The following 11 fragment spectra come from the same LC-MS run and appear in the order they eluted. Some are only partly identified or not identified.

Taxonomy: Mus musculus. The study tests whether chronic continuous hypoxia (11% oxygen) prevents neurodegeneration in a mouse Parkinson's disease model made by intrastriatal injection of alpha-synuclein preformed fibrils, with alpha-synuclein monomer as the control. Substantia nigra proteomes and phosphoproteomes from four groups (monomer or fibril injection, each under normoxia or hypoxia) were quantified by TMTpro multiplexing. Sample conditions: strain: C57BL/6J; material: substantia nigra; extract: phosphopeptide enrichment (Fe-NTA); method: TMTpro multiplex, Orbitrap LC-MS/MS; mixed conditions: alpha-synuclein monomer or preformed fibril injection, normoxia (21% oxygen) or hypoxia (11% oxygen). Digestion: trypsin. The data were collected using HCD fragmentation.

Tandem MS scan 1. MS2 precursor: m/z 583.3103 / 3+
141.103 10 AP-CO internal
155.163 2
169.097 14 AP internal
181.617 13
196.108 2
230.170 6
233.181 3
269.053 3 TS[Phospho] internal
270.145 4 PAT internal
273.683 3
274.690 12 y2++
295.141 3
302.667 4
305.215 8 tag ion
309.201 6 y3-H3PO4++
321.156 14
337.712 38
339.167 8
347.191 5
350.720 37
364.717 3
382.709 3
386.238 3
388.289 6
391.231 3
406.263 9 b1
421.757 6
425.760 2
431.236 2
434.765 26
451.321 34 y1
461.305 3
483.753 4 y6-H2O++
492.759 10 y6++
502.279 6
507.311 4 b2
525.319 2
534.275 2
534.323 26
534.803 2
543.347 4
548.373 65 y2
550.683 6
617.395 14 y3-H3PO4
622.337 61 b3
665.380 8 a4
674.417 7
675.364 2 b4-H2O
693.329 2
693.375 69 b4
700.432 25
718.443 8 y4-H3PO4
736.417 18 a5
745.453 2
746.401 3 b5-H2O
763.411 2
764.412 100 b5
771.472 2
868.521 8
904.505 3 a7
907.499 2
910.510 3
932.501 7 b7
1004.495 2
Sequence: [TMTpro]-TTDAAPATS[Phospho]PK[TMTpro], secure
Chemical formula: C60[13C]14H125N14[15N]4O27P | Cleavages seen: 8 of 10

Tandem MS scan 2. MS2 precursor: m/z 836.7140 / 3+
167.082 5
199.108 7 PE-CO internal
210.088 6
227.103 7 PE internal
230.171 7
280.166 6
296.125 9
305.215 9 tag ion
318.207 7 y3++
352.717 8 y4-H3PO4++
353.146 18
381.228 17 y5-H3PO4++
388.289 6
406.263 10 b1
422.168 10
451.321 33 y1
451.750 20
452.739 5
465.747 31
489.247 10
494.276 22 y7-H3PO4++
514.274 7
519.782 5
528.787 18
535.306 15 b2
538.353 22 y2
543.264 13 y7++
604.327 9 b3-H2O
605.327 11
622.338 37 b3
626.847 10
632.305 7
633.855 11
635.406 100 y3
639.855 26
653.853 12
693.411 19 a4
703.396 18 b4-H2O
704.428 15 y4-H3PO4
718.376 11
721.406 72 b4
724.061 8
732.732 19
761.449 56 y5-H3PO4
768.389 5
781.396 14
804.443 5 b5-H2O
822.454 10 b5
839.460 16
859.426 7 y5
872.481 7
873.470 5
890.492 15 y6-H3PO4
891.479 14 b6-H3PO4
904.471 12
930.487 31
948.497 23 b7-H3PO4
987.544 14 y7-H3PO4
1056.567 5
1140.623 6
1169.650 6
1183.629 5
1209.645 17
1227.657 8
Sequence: [TMTpro]-TESVTS[Phospho]GPLS[Phospho]PEGS[Phospho]PSK[TMTpro], probable
Chemical formula: C85[13C]14H167N20[15N]4O44P3 | Cleavages seen: 10 of 16

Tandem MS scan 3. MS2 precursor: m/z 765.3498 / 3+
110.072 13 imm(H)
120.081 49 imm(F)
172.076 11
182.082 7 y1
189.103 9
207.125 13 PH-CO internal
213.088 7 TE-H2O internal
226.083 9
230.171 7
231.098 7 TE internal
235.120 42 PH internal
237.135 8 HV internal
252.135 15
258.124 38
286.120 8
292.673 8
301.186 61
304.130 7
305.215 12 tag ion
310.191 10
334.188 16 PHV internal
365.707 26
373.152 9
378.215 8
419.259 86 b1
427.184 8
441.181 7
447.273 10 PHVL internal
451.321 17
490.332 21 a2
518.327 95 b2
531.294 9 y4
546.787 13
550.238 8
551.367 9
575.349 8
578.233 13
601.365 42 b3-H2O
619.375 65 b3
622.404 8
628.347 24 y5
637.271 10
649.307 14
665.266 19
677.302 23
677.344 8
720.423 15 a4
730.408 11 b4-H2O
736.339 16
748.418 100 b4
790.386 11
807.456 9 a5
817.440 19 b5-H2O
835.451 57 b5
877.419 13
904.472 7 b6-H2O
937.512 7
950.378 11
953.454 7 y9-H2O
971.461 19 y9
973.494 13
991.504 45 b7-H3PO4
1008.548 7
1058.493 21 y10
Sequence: [TMTpro]-NVTESSS[Phospho]FSGGDNPHVLY, uncertain / [TMTpro]-NVTESS[Phospho]SFSGGDNPHVLY, uncertain
The site of the modification is ambiguous.

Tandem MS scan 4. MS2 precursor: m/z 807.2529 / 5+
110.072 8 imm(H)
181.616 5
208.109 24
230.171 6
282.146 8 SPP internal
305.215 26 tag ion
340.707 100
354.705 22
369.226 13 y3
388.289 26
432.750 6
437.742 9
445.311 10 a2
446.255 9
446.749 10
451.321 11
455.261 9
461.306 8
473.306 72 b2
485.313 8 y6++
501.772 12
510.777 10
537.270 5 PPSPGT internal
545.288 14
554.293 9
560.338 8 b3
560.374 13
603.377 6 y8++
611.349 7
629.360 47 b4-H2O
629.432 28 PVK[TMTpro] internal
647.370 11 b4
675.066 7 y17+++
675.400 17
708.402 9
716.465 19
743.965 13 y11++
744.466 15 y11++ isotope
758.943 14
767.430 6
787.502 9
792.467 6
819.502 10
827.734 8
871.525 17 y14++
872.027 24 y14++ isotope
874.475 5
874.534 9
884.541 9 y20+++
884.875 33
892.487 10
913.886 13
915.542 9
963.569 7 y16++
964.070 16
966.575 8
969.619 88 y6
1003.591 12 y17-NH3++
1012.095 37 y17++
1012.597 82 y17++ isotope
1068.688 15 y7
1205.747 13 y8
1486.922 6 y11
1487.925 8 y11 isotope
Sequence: [TMTpro]-PASSPPSQSAS[Phospho]PVK[TMTpro]PPSPGTPALHVPAK[TMTpro]PPR, outside chance / [TMTpro]-PASS[Phospho]PPSQSASPVK[TMTpro]PPSPGTPALHVPAK[TMTpro]PPR, outside chance / [TMTpro]-PASSPPS[Phospho]QSASPVK[TMTpro]PPSPGTPALHVPAK[TMTpro]PPR, outside chance / [TMTpro]-PASSPPSQS[Phospho]ASPVK[TMTpro]PPSPGTPALHVPAK[TMTpro]PPR, outside chance
The site of the modification is ambiguous.

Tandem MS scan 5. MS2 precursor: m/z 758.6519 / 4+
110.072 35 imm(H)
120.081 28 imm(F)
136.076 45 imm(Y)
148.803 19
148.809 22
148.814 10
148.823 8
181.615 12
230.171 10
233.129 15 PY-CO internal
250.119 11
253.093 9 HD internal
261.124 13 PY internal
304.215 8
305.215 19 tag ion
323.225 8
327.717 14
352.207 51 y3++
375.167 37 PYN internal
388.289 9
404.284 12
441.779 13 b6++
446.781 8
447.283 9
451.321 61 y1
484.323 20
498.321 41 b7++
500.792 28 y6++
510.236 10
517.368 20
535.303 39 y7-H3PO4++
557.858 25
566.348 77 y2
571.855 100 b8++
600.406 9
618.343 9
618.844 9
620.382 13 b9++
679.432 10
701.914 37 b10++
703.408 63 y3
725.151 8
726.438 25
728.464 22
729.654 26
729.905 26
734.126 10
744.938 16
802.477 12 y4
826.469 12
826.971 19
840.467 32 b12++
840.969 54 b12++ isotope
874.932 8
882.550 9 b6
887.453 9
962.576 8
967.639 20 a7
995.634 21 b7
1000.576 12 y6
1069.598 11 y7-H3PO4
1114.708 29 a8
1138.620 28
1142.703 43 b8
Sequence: [TMTpro]-RPVPAGLFPYNYPSS[Phospho]PTVHDK[TMTpro] at M+1, probable
Chemical formula: C125[13C]14H211N30[15N]4O39P | Cleavages seen: 11 of 20

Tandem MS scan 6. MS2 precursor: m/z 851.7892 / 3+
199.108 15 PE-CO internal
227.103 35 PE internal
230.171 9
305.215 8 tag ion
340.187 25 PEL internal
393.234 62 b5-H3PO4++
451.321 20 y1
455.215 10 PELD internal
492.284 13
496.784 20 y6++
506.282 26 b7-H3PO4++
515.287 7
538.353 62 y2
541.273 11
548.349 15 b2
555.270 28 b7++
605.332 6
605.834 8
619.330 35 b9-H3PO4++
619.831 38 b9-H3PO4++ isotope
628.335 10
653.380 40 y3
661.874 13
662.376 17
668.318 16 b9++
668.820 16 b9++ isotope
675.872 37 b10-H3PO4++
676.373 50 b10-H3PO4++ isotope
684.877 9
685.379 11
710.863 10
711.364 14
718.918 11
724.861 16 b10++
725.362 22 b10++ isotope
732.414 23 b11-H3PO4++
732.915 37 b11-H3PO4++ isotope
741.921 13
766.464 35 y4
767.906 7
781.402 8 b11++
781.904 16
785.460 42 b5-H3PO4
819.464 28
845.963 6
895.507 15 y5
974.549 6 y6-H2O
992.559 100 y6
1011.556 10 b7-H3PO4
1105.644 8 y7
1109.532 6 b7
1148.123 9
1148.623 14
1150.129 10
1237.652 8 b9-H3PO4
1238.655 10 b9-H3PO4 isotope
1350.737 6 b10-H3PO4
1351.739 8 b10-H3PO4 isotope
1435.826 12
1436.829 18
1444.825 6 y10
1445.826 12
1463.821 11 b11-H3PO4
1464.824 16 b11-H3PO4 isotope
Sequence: [TMTpro]-SRPAS[Phospho]PEPELLPELDSK[TMTpro], secure
Chemical formula: C97[13C]14H184N23[15N]4O38P | Cleavages seen: 10 of 16 | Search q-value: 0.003

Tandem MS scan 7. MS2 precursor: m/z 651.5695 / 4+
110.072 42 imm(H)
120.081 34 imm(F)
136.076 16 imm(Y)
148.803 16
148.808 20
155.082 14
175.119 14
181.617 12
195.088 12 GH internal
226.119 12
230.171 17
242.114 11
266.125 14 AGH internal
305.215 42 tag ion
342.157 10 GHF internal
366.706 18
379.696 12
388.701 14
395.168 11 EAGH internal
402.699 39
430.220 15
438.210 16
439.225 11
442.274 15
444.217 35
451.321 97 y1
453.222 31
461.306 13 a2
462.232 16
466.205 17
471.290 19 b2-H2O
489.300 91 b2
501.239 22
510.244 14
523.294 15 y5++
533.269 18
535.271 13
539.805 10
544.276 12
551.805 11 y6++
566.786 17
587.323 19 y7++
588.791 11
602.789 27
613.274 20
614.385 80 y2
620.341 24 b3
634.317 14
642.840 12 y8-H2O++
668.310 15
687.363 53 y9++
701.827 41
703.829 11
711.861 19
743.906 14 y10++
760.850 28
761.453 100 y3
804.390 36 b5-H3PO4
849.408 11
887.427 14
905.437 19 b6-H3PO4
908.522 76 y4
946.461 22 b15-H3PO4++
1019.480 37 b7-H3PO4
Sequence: [TMTpro]-PSMS[Phospho]DTNLAEAGHFFYK[TMTpro], probable
Chemical formula: C102[13C]14H174N23[15N]4O36PS | Cleavages seen: 11 of 16 | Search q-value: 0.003

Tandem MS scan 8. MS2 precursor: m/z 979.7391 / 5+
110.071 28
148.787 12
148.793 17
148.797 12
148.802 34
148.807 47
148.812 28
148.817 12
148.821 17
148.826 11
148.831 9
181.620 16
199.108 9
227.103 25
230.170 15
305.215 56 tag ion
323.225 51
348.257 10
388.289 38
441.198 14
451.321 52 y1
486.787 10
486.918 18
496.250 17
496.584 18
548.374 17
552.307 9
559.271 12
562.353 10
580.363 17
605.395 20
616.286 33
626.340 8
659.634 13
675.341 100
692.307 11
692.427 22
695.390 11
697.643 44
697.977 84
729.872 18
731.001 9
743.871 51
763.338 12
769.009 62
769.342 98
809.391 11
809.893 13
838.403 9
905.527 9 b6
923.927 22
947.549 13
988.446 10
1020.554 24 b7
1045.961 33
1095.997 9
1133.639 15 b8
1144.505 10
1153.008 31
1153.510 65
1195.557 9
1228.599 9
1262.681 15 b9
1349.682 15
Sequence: [TMTpro]-SVVDSLDIESMTIEDEYSGPK[TMTpro]LEDGK[TMTpro]VTITFMK[TMTpro] at M+1, uncertain

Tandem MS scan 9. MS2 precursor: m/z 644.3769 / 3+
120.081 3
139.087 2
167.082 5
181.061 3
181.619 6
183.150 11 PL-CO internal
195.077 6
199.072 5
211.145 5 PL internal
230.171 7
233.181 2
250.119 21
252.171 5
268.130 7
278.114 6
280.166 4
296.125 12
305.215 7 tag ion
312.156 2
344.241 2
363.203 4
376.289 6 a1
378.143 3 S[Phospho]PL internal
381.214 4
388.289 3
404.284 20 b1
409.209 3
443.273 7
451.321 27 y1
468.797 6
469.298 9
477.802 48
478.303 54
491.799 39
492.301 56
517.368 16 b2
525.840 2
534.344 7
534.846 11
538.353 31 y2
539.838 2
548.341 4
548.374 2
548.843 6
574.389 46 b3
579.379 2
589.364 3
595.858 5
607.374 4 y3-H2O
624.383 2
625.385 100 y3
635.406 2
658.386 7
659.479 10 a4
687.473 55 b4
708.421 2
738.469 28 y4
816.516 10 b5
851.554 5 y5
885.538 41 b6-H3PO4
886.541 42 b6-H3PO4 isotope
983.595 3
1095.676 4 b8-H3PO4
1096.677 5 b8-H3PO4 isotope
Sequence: [TMTpro]-VLGLES[Phospho]PLISSK[TMTpro], secure
Chemical formula: C72[13C]14H150N15[15N]4O27P | Cleavages seen: 10 of 11 | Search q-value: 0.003

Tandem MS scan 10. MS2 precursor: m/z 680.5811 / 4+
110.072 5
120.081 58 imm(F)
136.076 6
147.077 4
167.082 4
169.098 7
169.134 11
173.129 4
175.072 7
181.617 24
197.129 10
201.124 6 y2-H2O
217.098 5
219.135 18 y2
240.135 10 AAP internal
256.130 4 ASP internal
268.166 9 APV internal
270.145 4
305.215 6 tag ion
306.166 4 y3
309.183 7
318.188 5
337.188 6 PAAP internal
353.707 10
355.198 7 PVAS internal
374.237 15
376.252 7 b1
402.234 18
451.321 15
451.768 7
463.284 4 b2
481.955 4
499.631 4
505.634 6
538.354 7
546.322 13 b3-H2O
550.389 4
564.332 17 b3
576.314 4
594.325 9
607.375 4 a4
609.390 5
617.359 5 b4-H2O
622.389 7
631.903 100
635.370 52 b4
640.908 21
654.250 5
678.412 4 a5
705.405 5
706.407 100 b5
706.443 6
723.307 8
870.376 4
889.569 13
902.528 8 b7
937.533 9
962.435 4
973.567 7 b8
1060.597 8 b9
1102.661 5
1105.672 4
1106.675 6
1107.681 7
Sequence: [TMTpro]-ASTAAPVASPAAPS[Phospho]PGSSGGGGFFSSL, uncertain / [TMTpro]-ASTAAPVASPAAPSPGSS[Phospho]GGGGFFSSL, outside chance / [TMTpro]-ASTAAPVASPAAPSPGS[Phospho]SGGGGFFSSL, outside chance
The site of the modification is ambiguous.

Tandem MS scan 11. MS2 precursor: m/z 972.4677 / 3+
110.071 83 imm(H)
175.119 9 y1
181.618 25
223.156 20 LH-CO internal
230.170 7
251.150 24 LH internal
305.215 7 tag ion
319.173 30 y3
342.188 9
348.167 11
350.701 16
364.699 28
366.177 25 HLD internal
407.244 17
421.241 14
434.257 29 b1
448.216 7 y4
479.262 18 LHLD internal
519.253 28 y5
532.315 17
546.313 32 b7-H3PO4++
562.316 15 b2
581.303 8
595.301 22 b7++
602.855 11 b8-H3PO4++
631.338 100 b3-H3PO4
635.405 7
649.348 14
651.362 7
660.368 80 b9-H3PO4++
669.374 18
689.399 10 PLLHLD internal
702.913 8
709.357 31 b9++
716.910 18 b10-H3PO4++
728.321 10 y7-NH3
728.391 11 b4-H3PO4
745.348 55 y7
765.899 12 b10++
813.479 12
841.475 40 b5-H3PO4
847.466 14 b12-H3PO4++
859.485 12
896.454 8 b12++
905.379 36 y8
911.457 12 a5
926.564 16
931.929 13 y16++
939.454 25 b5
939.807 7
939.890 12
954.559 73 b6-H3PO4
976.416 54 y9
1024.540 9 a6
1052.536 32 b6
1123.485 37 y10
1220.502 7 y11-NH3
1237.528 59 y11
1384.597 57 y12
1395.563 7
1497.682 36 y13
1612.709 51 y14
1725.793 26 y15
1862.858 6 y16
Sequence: [TMTpro]-EQS[Phospho]PLLHLDLFNFAC[Carbamidomethyl]PEAEGSR at M+1, secure
Chemical formula: C119[13C]7H194N31[15N]2O42PS | Cleavages seen: 17 of 21 | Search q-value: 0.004